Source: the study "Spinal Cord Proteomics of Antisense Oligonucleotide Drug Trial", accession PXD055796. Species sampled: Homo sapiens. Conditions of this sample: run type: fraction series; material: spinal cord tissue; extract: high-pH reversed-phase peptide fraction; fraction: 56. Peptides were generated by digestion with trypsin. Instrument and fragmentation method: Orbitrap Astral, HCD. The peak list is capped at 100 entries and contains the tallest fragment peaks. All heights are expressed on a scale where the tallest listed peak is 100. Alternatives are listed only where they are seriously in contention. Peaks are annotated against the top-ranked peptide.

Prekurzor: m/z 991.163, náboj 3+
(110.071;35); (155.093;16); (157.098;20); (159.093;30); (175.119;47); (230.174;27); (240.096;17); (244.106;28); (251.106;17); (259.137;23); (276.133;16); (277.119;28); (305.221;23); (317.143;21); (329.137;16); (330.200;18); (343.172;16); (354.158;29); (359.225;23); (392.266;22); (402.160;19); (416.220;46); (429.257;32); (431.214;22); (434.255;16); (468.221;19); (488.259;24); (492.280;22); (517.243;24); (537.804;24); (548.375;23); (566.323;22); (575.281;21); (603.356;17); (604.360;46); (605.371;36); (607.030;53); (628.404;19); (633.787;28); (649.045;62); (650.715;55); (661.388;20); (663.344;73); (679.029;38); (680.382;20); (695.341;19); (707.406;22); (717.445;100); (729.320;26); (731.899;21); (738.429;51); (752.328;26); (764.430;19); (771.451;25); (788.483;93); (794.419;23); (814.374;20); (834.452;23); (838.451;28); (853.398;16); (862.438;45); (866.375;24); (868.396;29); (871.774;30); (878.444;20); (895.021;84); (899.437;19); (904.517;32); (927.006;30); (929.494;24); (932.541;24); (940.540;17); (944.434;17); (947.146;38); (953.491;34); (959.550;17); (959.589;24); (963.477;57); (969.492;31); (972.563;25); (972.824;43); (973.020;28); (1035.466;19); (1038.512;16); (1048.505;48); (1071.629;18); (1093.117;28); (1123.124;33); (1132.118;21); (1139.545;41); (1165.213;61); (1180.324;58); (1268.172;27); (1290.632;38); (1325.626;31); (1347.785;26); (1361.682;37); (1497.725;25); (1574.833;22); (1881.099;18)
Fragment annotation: 175.119 is y1 +R, 680.382 is y6, 838.451 is y8 +GT, 1139.545 is y11 +GED, 1325.626 is y12 +W, 434.255 is b1 +[TMTpro]-E, 604.360 is b3 +GL, 717.445 is b4 +L, 788.483 is b5 +A, 932.541 is b7 +SG, 1361.682 is b12, 259.137 is y2-NH3, 110.071 is Imm-H, 159.093 is Imm-W
Candidates:
  [TMTpro]-EGLLASGAEGGDLTAWGEDGTPLGHTR, near certain
Bond coverage: 11 of 26
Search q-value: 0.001
Protein match: WD repeat-containing protein 53 (WDR53, Q7Z5U6)
Location: 21-47
Organism: Homo sapiens